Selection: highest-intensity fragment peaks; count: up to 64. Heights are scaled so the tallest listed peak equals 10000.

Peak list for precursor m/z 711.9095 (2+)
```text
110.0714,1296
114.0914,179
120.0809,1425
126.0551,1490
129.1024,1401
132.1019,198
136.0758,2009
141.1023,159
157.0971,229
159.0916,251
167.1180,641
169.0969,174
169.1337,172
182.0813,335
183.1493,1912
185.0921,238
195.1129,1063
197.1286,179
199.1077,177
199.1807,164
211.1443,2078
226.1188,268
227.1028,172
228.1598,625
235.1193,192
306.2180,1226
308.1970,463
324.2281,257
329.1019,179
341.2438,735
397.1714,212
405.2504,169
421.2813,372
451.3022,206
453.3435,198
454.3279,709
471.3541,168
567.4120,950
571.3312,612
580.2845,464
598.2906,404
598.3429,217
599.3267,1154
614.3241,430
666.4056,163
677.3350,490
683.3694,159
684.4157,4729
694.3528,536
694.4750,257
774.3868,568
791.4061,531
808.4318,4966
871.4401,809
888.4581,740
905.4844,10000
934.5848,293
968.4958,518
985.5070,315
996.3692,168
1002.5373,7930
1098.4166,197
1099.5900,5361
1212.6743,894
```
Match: LPLPPPPPPRGGDL
Estimated confidence: secure, 99%
Formula: C67H107N17O17 | Calculated mass: 1421.8031 Da | Mass error: +1.0 ppm | From protein: Heterogeneous nuclear ribonucleoprotein K (HNRNPK, P61978) | Position in protein: 307-320 | Precursor neutral mass: 1421.804 Da | Order not fixed by the main ion series: L1-P2, P9-D13
Annotated peaks: y1-H2O 114.0914, y1 132.1019, int(PP-CO) 167.1180, a2 183.1493, int(PP) 195.1129, b2 211.1443, b3-H2O 306.2180, int(PLP) 308.1970, b3 324.2281, int(PLPP) 405.2504, b4 421.2813, int(PPRGGD) 580.2845, y6 614.3241, y7-NH3 694.3528, y8-NH3 791.4061, y8 808.4318, y9-NH3 888.4581, y9 905.4844, y10-NH3 985.5070, y10 1002.5373, y11 1099.5900, y12 1212.6743

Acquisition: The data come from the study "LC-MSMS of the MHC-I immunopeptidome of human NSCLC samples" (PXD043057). Source species: Homo sapiens. No protease step here; the peptides were measured undigested. Acquired on orbitrap.